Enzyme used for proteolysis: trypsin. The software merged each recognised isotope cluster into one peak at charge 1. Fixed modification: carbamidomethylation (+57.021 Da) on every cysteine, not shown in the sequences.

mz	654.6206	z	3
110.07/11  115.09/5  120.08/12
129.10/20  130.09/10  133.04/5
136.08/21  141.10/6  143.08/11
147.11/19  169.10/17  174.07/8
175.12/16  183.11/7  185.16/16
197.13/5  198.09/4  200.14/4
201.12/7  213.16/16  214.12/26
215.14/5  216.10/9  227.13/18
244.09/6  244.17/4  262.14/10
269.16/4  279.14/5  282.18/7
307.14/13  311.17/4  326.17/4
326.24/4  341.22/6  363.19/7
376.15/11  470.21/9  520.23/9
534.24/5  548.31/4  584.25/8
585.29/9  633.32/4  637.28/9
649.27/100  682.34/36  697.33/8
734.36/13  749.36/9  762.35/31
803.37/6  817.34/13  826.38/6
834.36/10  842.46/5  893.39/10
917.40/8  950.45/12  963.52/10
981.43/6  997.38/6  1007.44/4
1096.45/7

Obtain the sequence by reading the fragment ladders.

Since the precursor at m/z 654.6206 has charge 3+, its neutral mass is 1960.840 Da.

Here is the y series, read from the C-terminus and starting from water plus a proton (19.018):
y1 147.11: +128.09 = K
y2 307.14: +160.03 = C(+57.02)
y3 470.21: +163.07 = Y
y4 584.25: +114.04 = N
y5 697.33: +113.08 = L/I
y6 826.38: +129.05 = E
Difference between MH+ and the last y ion: 1135.47 = residues not identified by this step

b series, read from the N-terminus, beginning at a proton (1.007):
b ion 534.24: +533.23 = residues not identified by this step
b ion 649.27: +115.03 = D
b ion 762.35: +113.08 = L/I
b ion 893.39: +131.04 = M
b ion 1007.44: +114.05 = N

The complement of y 826.38 lies 129.03 from b 1007.44: E

From these steps alone: {533.23}DLMNEELNYCK. L = Leu or Ile.

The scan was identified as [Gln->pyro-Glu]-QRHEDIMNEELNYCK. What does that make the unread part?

533.23 Da is [Gln->pyro-Glu]-QRHE, whose residues add up to 533.235.
Calculated mass 1960.841 Da; observed 1960.840 Da.

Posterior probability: 99%
Identified fragments:
110.07: immonium H
129.10: y1-H2O
130.09: y1-NH3
133.04: immonium C(cam)
136.08: immonium Y
147.11: y1
307.14: y2
470.21: y3
534.24: b4
584.25: y4
649.27: b5
697.33: y5
734.36: a6
762.35: b6
826.38: y6
893.39: b7
917.40: y14-NH3++
981.43: parent++
1007.44: b8